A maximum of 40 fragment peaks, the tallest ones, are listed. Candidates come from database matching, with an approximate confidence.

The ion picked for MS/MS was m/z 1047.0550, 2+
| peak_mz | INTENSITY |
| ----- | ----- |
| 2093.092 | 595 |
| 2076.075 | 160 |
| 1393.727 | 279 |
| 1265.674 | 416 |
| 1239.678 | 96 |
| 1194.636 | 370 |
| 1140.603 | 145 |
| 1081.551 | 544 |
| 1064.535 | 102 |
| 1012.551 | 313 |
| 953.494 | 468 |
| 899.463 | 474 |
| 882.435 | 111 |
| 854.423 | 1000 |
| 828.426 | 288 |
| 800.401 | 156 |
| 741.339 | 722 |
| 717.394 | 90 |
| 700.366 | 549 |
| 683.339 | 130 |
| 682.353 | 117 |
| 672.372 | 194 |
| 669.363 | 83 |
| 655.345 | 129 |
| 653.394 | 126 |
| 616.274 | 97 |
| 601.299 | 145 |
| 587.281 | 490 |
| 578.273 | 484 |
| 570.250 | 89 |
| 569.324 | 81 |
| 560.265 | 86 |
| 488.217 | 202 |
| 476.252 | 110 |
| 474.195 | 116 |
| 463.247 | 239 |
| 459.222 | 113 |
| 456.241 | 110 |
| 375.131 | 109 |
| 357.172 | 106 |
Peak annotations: 375.131 is int. MDQ | 459.222 is b4 | 463.247 is y4 | 488.217 is int. LMDQ | 560.265 is y5-H2O | 570.250 is b5-NH3 | 578.273 is y5 | 587.281 is b5 | 672.372 is a6 | 682.353 is b6-H2O | 683.339 is b6-NH3 | 700.366 is b6 | 741.339 is y6 | 828.426 is b7 | 854.423 is y7 | 882.435 is b8-NH3 | 899.463 is b8 | 953.494 is y8 | 1012.551 is b9 | 1064.535 is y9-NH3 | 1081.551 is y9 | 1140.603 is b10 | 1194.636 is y10 | 1239.678 is b11 | 1265.674 is y11 | 1393.727 is y12 | 2093.092 is precursor
Likeliest peptide: VLMDQLQALQVLYDTSQK [99%]
PTMs: none | Molecular formula: C92H153N23O30S | Calculated mass: 2092.0874 Da | Precursor error: +3.8 ppm | Intensity explained: 85% | Cleavages seen: 11 of 17 | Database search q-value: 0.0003 | Residues the ladder does not order: V1-D4, T15-K18

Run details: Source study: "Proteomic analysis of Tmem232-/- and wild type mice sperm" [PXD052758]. Species sampled: Mus musculus. Sample conditions: material: sperm from caudal epididymis; time: 8 weeks old; multiplexed genotypes: Tmem232 knockout and wild type. The sample was digested using trypsin. Spectra from timsTOF Pro. Peaks come from MaxQuant's processed lists, in which most multiply charged fragments are given as 1+.